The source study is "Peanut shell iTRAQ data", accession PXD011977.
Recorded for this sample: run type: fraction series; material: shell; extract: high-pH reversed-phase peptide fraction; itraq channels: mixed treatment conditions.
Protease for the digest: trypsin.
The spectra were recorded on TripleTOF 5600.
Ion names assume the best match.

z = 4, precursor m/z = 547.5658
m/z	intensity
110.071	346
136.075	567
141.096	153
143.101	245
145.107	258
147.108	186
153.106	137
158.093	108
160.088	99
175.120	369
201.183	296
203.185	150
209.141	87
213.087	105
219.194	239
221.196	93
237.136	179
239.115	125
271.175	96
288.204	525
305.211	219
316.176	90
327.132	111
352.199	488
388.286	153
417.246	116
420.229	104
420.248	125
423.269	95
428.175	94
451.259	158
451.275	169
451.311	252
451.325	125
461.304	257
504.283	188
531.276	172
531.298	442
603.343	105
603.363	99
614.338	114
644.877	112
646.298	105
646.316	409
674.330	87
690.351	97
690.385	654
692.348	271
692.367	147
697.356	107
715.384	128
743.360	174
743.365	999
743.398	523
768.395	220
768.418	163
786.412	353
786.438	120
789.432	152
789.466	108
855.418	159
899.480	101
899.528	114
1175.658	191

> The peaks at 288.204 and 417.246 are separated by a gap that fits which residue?
Measured gap 129.042 versus residue mass 129.043: a match to glutamate (E).

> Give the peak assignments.
y_6 743.37
Imm-Y 136.08
y_2 288.20
b_3 352.20
y_4 531.30
y_5 646.32
y_1 175.12
b_7 786.41
Imm-H 110.07
b_7-H2O 768.40
cleaved tag 305.21
y_7 1175.66
internal HV 237.14
b_4 451.26
b_6 715.38
internal TH 239.12
y_3 417.25
b_5 614.34
y_8^2+ 644.88
internal PDN 327.13
y_1-NH3 158.09
b_6-H2O 697.36
internal PD 213.09
y_2-NH3 271.18
a_4 423.27
internal HV-CO 209.14

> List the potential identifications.
LTHVYTAILK(+304.21)PDNELR (confidence 99%)

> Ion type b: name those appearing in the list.
b3, b4, b5, b6 and b7.

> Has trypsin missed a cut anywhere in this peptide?
Missed cleavages: none.

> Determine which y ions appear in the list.
y1, y2, y3, y4, y5, y6, y7 and y8.